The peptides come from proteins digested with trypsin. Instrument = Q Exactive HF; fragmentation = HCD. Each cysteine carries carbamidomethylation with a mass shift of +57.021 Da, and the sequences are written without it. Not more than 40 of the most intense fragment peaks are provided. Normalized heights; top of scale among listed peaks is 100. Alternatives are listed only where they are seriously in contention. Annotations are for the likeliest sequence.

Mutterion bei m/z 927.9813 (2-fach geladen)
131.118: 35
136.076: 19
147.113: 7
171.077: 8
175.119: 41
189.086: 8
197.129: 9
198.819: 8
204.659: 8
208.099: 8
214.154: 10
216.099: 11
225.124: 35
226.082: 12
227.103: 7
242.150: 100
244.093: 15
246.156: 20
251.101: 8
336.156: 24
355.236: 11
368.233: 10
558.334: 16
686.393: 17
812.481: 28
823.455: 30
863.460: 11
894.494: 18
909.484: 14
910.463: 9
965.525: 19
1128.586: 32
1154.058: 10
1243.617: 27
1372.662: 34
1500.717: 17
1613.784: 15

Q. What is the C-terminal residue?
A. R, arginine.

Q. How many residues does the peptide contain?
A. It has 16 residues.

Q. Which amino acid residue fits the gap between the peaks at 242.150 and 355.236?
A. With a residue mass of 113.084, leucine or isoleucine (L/I) matches the gap of 113.086.

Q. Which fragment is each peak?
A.
175.119  y1 +R
246.156  y2 +A
558.334  y5 +AQL
686.393  y6 +Q
823.455  y7 +H
894.494  y8 +A
965.525  y9 +A
1128.586  y10 +Y
1243.617  y11 +D
1372.662  y12 +E
1500.717  y13 +Q
1613.784  y14 +L
242.150  b2 +LQ
355.236  b3 +L
225.124  b2-17
214.154  a2
136.076  immonium Y

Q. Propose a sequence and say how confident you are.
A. LQLQEDYAAHQAQLAR
Confidence in the match: confident